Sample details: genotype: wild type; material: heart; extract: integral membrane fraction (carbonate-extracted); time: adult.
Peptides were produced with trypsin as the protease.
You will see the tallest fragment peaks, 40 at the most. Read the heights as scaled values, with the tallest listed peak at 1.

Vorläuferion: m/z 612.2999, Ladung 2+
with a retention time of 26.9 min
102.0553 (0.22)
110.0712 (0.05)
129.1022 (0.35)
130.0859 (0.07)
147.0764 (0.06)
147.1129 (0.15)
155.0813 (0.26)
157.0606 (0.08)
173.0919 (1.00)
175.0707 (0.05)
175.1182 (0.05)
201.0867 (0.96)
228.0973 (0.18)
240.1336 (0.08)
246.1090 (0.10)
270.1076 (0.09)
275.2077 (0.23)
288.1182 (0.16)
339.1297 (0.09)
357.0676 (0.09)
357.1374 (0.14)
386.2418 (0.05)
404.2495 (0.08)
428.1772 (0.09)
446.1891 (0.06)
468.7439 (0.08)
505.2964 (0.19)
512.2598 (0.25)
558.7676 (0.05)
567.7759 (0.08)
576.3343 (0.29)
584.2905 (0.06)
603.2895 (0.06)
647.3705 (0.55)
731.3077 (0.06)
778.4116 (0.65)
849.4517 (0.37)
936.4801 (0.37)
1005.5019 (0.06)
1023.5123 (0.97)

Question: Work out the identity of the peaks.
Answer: 173.0919: a2; 1023.5123: y10; 201.0867: b2; 778.4116: y7; 647.3705: y6; 849.4517: y8; 936.4801: y9; 129.1022: y1-H2O; 576.3343: y5; 512.2598: y10 2+; 275.2077: y2; 102.0553: Imm-E; 505.2964: y4; 228.0973: int SSA-H2O; 288.1182: b3; 147.1129: y1; 357.1374: b4-H2O; 246.1090: int SSA; 270.1076: b3-H2O; 428.1772: b5-H2O; 157.0606: int SS-H2O; 468.7439: y9 2+; 567.7759: y11-H2O 2+; 404.2495: y3; 130.0859: y1-NH3; 603.2895: precursor-H2O 2+; 1005.5019: y10-H2O; 446.1891: b5; 147.0764: int SS-CO; 175.0707: int SS; 386.2418: y3-H2O

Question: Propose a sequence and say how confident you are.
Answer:
  AESSAMAATEKK (0.99)

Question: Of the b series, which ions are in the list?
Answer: b2, b3 and b5.

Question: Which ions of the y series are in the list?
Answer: y1, y2, y3, y4, y5, y6, y7, y8, y9 and y10.